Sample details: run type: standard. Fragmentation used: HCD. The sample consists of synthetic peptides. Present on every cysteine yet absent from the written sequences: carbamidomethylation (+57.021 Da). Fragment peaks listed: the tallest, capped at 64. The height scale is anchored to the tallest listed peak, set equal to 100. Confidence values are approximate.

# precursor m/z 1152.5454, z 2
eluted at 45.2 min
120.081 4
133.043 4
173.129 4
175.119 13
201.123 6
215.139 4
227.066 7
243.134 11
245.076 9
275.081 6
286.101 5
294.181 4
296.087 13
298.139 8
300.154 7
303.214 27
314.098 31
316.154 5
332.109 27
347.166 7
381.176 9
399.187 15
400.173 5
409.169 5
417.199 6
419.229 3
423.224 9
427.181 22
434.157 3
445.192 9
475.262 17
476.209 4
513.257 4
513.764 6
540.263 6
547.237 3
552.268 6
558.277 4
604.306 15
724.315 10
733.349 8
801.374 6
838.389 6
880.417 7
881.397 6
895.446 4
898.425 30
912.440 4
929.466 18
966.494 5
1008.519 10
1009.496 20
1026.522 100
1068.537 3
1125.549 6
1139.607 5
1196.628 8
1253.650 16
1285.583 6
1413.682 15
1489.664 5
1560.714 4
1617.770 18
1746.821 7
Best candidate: EDSLLEGFCGGLPPVEEGDRK
Posterior probability: 0.99
Mods: only the fixed ones
Chemical formula: C98H154N26O36S
Theoretical neutral mass: 2303.0740 Da
Mass error: +1.0 ppm
Intensity explained: 70%
Order not fixed by the main ion series: E1-D2, G7-F8, P14-V15, G18-D19, R20-K21
Explained peaks: 120.081: imm. F; 133.043: imm. C(cam); 173.129: SL-CO internal; 201.123: SL internal; 215.139: LE-CO internal; 227.066: b2-H2O; 243.134: LE internal; 245.076: b2; 275.081: CGG internal; 294.181: PPV internal; 300.154: LEG internal; 303.214: y2; 314.098: b3-H2O; 332.109: b3; 417.199: a4; 423.224: PPVE internal; 427.181: b4-H2O; 445.192: b4; 475.262: y4; 540.263: b5-H2O; 552.268: PPVEE internal; 558.277: b5; 604.306: y5; 733.349: y6; 912.440: y8-NH3; 929.466: y8; 1008.519: y9-H2O; 1009.496: y9-NH3; 1026.522: y9; 1139.607: y10; 1196.628: y11; 1253.650: y12; 1413.682: y13; 1617.770: y15; 1746.821: y16